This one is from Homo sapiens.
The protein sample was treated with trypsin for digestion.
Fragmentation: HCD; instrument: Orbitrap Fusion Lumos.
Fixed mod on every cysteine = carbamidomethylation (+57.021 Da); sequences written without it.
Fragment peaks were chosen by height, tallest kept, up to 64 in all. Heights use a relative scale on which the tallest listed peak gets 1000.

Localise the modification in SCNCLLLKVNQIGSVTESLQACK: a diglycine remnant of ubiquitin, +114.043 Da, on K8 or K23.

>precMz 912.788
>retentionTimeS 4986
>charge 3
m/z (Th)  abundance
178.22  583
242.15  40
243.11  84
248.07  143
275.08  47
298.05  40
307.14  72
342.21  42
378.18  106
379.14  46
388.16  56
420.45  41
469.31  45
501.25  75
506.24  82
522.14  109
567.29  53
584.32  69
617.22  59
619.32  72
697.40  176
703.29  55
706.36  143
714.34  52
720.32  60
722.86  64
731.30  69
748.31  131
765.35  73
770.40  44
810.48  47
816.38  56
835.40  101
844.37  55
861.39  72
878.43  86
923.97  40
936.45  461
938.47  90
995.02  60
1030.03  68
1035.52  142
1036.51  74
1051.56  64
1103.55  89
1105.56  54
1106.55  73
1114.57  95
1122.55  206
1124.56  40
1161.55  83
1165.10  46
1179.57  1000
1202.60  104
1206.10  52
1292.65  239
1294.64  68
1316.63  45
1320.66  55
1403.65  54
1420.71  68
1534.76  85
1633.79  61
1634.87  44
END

K8 carries the modification: SCNCLLLK[GG]VNQIGSVTESLQACK. Agreement with y8 at 936.45, y11 at 1179.57 and y12 at 1292.65 is found for K8 but not for K23.

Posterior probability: 99%
Interpreted peaks:
- 307.14: y2
- 378.18: y3
- 506.24: y4
- 619.32: y5
- 706.36: y6
- 835.40: y7
- 936.45: y8
- 1035.52: y9
- 1122.55: y10
- 1179.57: y11
- 1292.65: y12
- 1420.71: y13
- 1534.76: y14
- 995.02: y17++
- 1051.56: y18++
- 248.07: b2
- 522.14: b4
- 748.31: b6
- 861.39: b7
- 1103.55: b8
- 1202.60: b9
- 1316.63: b10
- 722.86: b11++
- 1161.55: y11-H2O
- 617.22: b5-H2O
- 844.37: b7-NH3
- 714.34: b11-NH3++
- 770.40: b12-H2O++
- 720.32: a6
- 242.15: internal-QI
- 243.11: internal-NQ
- 275.08: internal-CN
- 342.21: internal-K[GG]V
- 388.16: internal-NCL
- 469.31: internal-LLK[GG]
- 501.25: internal-NCLL
- 584.32: internal-K[GG]VNQ